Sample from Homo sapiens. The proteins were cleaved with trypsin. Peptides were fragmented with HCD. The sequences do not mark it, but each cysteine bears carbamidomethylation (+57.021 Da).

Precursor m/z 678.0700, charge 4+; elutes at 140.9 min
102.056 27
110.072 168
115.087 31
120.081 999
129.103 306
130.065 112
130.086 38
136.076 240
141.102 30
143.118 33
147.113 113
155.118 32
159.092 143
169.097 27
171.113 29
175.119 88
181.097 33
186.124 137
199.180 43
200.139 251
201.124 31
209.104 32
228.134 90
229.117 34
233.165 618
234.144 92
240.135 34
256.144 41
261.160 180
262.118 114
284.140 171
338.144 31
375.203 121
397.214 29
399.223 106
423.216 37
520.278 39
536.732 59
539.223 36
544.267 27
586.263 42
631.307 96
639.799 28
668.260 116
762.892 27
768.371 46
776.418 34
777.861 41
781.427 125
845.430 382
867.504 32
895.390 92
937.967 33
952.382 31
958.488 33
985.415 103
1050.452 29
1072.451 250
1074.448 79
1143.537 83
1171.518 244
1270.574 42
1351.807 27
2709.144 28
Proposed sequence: LFNISDQHAEPWVVSGCHSFYSK as its M+1 isotope
Conf.: 90%
Mods: only the fixed ones | Chemical formula: C123H174N32O36S | Intensity explained: 69% | Protein match: Anaphase-promoting complex subunit 7 (ANAPC7, Q9UJX3) | Neutral mass: 2708.251 Da (M+1 peak)
Annotated peaks:
102.056 27 imm E
110.072 168 imm H
115.087 31 none
120.081 999 imm F
129.103 306 y1-H2O+
130.065 112 none
130.086 38 y1-NH3+
136.076 240 imm Y
141.102 30 none
143.118 33 none
147.113 113 y1+
155.118 32 none
159.092 143 imm W
169.097 27 none
171.113 29 none
175.119 88 none
181.097 33 none
186.124 137 none
199.180 43 none
200.139 251 int NI-CO
201.124 31 int IS
209.104 32 int HA
228.134 90 int NI
229.117 34 none
233.165 618 a2+
234.144 92 y2+
240.135 34 none
256.144 41 int PW-CO
261.160 180 b2+
262.118 114 int FN
284.140 171 int PW
338.144 31 int HAE
375.203 121 b3+
397.214 29 y3+
399.223 106 none
423.216 37 none
520.278 39 none
536.732 59 y9++
539.223 36 none
544.267 27 y4+
586.263 42 y10++
631.307 96 y5+
639.799 28 none
668.260 116 none
762.892 27 none
768.371 46 y6+
776.418 34 none
777.861 41 none
781.427 125 none
845.430 382 none
867.504 32 none
895.390 92 none
937.967 33 none
952.382 31 none
958.488 33 none
985.415 103 y8+
1050.452 29 none
1072.451 250 y9+
1074.448 79 none
1143.537 83 none
1171.518 244 y10+
1270.574 42 y11+
1351.807 27 none
2709.144 28 none